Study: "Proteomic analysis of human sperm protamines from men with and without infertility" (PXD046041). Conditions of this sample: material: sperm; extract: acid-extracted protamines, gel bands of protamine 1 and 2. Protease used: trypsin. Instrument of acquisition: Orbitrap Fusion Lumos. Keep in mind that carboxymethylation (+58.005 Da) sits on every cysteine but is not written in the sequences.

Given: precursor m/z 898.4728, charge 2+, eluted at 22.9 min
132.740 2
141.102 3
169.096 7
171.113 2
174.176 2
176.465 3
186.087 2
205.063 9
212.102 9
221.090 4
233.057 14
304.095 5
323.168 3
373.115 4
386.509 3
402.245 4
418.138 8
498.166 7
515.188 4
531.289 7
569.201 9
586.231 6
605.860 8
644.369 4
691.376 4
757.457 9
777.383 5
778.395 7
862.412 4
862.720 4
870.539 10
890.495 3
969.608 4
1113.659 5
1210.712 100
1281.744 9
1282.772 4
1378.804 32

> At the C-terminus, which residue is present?
Arginine, R.

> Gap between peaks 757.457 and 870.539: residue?
The difference is 113.082, which corresponds to leucine or isoleucine (L/I), residue mass 113.084.

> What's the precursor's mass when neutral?
1794.931 Da = 2 × (m/z − 1.00728).

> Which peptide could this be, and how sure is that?
ACANPAPGSVILLENLR
Probability correct: 0.99

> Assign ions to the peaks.
| m/z | ion |
|---|---|
| 141.102 | int. PA-28 |
| 169.096 | int. PA |
| 186.087 | int. AN |
| 205.063 | a2 |
| 212.102 | int. NP |
| 233.057 | b2 |
| 304.095 | b3 |
| 323.168 | int. PAPG |
| 402.245 | y3 |
| 418.138 | b4 |
| 498.166 | b5-17 |
| 515.188 | b5 |
| 531.289 | y4 |
| 569.201 | b6-17 |
| 586.231 | b6 |
| 605.860 | y11(2+) |
| 644.369 | y5 |
| 757.457 | y6 |
| 870.539 | y7 |
| 969.608 | y8 |
| 1113.659 | y10 |
| 1210.712 | y11 |
| 1281.744 | y12 |
| 1378.804 | y13 |

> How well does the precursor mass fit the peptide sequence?
Error +0.7 ppm vs. calculated m/z 898.4722.

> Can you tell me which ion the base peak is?
m/z 1210.712 represents y11, namely the last 11 residues (PGSVILLENLR), charge 1+.

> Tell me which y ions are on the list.
y3, y4, y5, y6, y7, y8, y10, y11, y12 and y13.